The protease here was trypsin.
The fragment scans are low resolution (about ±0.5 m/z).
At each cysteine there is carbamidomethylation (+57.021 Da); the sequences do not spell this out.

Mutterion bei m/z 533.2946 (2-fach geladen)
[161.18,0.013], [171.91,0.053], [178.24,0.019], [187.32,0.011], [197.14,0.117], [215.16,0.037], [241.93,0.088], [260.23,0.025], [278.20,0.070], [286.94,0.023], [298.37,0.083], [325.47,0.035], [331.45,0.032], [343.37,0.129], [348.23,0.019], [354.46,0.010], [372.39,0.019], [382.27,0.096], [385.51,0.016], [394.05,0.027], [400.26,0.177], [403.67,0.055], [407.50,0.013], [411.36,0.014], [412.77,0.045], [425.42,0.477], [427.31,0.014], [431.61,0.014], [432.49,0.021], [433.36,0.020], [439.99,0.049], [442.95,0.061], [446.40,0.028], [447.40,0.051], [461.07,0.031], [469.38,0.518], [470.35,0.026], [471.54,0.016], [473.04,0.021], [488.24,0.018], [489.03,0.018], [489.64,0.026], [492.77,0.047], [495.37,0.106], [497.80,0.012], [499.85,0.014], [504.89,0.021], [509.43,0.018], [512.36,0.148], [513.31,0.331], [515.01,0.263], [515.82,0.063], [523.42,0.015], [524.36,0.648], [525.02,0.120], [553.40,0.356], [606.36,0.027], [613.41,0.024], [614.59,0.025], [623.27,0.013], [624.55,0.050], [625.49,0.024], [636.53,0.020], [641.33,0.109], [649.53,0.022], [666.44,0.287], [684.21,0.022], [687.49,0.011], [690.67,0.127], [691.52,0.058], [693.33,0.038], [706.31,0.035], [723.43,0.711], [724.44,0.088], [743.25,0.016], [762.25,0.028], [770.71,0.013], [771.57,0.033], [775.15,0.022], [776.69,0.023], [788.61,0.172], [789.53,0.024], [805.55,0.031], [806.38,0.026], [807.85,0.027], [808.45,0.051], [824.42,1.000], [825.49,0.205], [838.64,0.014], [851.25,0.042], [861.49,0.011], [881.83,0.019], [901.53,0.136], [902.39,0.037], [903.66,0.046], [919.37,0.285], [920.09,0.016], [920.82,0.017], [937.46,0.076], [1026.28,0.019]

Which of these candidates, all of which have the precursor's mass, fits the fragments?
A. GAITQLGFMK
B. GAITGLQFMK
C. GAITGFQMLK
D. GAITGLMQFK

B. Looking at matched b and y ions, we get 15 for A, 17 for B, 13 for C and 13 for D.

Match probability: 99%
Peak identities: 278.20 (y2), 425.42 (y3), 553.40 (y4), 666.44 (y5), 723.43 (y6), 824.42 (y7), 937.46 (y8), 469.38 (y8(2+)), 241.93 (b3), 343.37 (b4), 400.26 (b5), 513.31 (b6), 641.33 (b7), 788.61 (b8), 919.37 (b9), 260.23 (y2-H2O), 706.31 (y6-NH3), 382.27 (b5-H2O), 495.37 (b6-H2O), 771.57 (b8-NH3), 901.53 (b9-H2O), 524.36 (precursor-H2O(2+)), 724.44 (y6 13C), 789.53 (b8 13C), 825.49 (y7 13C)